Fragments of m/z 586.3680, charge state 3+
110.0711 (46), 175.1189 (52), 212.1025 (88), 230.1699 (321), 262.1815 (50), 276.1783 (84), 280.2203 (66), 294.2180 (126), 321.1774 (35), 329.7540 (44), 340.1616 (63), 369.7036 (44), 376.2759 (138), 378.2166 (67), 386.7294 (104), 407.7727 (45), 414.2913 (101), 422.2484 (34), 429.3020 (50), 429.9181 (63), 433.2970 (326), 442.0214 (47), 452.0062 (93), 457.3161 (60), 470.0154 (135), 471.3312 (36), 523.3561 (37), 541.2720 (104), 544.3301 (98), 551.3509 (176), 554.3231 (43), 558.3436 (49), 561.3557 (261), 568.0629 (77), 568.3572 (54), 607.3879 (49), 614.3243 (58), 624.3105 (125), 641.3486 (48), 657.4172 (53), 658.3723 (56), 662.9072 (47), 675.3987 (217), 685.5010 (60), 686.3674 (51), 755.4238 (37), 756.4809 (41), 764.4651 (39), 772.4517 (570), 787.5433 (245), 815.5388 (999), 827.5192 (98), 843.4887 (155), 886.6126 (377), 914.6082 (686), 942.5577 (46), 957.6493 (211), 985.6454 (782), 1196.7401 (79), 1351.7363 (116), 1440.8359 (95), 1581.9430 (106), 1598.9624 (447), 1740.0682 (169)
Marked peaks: 376.28 is y1 | 433.30 is y2 | 561.36 is y3 | 675.40 is y4 | 772.45 is y5 | 386.73 is y5^2+ | 843.49 is y6 | 422.25 is y6^2+ | 942.56 is y7 | 294.22 is b1^2+ | 815.54 is b3 | 914.61 is b4 | 985.65 is b5 | 1196.74 is b7 | 662.91 is b8^2+ | 544.33 is y3-17 | 658.37 is y4-17 | 755.42 is y5-17 | 378.22 is y5-17^2+ | 787.54 is a3 | 886.61 is a4 | 957.65 is a5 | 212.10 is PN internal | 340.16 is PNQ internal | 230.17 is cleaved tag
Top hit: [TMT6plex]-K[TMT6plex]VEVAPNQGK[TMT6plex] - 0.99
Modifications: a TMT 6/10/11-plex tag on the N-terminus, a TMT 6/10/11-plex tag on K1 and a TMT 6/10/11-plex tag on K10; Molecular formula: C70[13C]12H140N17[15N]3O21; Calculated monoisotopic mass: 1756.0816 Da; Intensity explained: 66%; Backbone bonds with an ion: 8 of 9; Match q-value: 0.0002; Observed mass: 1756.082 Da

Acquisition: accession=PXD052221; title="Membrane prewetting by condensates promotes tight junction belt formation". The biological material was derived from Canis lupus familiaris. Conditions of this sample: strain: MDCK-II. The enzyme used for digestion was trypsin. Measured on Orbitrap Fusion Lumos.